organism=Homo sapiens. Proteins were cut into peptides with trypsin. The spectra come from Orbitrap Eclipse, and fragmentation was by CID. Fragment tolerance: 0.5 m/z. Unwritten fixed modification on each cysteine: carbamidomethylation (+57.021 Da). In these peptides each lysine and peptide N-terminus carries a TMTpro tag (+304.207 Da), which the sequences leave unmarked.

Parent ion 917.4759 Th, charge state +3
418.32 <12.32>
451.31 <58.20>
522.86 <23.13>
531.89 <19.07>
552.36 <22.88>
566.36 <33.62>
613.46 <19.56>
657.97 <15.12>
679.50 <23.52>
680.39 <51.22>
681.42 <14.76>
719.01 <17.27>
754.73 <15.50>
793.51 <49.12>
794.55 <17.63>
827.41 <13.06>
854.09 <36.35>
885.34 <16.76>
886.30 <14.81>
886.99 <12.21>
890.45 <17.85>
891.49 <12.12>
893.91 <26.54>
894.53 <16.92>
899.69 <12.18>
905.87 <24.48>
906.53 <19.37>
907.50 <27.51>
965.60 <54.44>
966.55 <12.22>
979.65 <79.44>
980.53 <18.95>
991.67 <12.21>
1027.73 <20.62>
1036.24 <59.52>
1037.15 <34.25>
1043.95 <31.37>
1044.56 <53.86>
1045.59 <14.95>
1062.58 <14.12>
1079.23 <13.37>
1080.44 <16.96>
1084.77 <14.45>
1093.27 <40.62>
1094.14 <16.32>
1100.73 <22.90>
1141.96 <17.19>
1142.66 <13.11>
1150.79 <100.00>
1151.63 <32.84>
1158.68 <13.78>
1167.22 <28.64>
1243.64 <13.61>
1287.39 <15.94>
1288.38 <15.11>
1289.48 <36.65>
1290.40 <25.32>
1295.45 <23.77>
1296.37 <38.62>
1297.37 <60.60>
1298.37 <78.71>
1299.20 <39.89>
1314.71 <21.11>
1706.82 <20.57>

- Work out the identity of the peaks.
  451.31 = y1 +K, 566.36 = y2 +D, 679.50 = y3 +L, 907.50 = y5 +NN, 1044.56 = y6 +H, 522.86 = y6^2, 1289.48 = y8 +NM, 719.01 = y9^2 +F, 754.73 = y10^2 +A, 1036.24 = y15^2, 1167.22 = y17^2 +FD, 418.32 = b1 +L, 680.39 = b3 +FD, 1243.64 = b8, 1314.71 = b9 +A, 657.97 = b9^2, 1706.82 = b12 +FNM, 854.09 = b12^2, 1093.27 = b16^2, 1150.79 = b17^2 +D, 890.45 = y5-17, 1062.58 = b7-18, 793.51 = y4 or b4, 979.65 = y14^2 or b14^2, 681.42 = b3 13C, 891.49 = y5-17 13C, 1045.59 = y6 13C, 1290.40 = y8 13C

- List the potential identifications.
  LFDLGETYAFNMHNNLDK
ID confidence: 0.99

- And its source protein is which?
  Sodium bicarbonate cotransporter 3 (SLC4A7, Q9Y6M7), residues 743 to 760.